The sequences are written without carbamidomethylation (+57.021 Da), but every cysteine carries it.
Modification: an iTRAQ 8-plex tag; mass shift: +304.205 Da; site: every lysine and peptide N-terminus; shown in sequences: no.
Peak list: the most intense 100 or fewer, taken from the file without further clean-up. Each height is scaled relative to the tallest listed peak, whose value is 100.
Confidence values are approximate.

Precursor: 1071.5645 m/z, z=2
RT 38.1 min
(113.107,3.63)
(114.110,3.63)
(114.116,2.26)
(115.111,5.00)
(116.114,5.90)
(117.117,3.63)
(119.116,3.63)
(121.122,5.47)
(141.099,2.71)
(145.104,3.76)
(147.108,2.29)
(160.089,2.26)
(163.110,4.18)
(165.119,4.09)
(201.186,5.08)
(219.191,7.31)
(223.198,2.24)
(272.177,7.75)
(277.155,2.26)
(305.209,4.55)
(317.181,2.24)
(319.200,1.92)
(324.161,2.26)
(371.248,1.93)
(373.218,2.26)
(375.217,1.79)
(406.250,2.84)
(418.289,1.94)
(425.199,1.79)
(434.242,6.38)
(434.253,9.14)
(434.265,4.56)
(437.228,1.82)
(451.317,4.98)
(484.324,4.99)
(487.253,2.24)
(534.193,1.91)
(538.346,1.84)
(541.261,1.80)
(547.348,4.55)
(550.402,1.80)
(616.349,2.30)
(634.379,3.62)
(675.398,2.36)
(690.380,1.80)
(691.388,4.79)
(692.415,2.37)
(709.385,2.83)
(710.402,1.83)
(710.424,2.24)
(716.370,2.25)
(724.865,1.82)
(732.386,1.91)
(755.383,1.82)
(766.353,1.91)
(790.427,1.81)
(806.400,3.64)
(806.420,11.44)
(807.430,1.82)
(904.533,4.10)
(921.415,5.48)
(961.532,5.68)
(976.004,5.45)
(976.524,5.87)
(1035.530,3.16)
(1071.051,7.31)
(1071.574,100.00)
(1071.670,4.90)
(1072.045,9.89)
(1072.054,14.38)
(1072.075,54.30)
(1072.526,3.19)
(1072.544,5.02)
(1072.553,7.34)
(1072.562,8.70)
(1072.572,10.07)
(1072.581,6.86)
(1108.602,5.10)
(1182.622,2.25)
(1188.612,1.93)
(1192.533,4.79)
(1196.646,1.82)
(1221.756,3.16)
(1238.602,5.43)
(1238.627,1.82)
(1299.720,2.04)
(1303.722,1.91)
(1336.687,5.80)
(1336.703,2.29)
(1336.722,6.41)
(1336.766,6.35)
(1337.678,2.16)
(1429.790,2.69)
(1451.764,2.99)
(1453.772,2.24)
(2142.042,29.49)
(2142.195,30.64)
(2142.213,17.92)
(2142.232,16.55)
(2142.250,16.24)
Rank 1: ELSGN(deam)DIFGPPPEIVPR, firm, 99%
Mods: deamidation on N5 | Chemical formula: C90[13C]7H152N23[15N]O30 | Precursor error: -7.8 ppm | Intensity explained: 37% | Bond coverage: 13 of 16 | Neutral mass: 2141.114 Da
Fragment matches: p++ 1071.574, b5 806.420, b1 434.253, y2 272.177, y12 1336.722, tag reporter 116.114, y9 961.532, b6 921.415, tag reporter 121.122, y10 1108.602, tag reporter 115.111, y4 484.324, b4 691.388, whole tag 305.209, b2 547.348, y8 904.533, tag reporter 113.107, tag reporter 114.110, tag reporter 117.117, tag reporter 119.116, b3 634.379, y13 1451.764, a1 406.250, y6-H2O 692.415, b3-H2O 616.349, tag reporter 114.116, int. PPE 324.161, y6 710.424, y3 371.248, b5 iso1 807.430, b9 1238.627, y7-NH3 790.427

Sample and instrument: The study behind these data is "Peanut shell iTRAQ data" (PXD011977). Sample from Arachis hypogaea. The sample: run type: fraction series; material: shell; extract: high-pH reversed-phase peptide fraction; itraq channels: mixed treatment conditions. Digestion of the proteins employed trypsin. The instrument used was TripleTOF 5600.